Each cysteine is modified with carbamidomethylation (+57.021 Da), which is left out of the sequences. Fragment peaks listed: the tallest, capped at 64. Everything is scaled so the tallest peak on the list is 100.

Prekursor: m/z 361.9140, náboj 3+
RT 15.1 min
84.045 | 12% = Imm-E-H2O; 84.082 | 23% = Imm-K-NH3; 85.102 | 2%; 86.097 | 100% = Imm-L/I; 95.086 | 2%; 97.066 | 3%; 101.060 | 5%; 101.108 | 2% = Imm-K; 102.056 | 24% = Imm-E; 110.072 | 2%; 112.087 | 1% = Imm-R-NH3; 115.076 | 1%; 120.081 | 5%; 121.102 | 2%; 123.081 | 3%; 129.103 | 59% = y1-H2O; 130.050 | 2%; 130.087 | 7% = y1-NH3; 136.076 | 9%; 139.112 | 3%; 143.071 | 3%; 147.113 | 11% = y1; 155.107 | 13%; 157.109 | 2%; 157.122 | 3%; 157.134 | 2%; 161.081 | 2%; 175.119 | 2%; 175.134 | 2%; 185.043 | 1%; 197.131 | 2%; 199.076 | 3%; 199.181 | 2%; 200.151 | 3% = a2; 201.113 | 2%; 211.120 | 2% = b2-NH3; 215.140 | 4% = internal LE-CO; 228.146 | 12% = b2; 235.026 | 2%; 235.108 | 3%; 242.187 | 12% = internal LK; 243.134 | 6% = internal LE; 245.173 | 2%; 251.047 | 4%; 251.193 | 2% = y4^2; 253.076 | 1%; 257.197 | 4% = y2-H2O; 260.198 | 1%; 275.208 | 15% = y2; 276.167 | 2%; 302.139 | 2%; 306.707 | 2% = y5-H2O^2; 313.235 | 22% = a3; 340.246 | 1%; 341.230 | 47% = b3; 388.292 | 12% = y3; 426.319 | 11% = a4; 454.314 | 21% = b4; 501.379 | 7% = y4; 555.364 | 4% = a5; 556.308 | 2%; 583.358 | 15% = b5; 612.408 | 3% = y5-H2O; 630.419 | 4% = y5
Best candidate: RAILEILKK (very strong, 99%)
Mods: none
Formula: C50H94N14O12
Bonds covered: 7 of 8
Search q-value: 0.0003
Taxon: Nitrospira moscoviensis
Residues the ladder does not order: R1-A2

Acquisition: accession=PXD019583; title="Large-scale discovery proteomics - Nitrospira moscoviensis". Sample: Nitrospira moscoviensis. Sample conditions: strain: M-1; genome: NZ_CP011801.1; material: cells; medium: NOB mineral salts medium with nitrite; setting: membrane bioreactor, steady state; extract: membrane protein fraction (DDM solubilised). Digestion protease: trypsin. Note that the instrument was Q Exactive.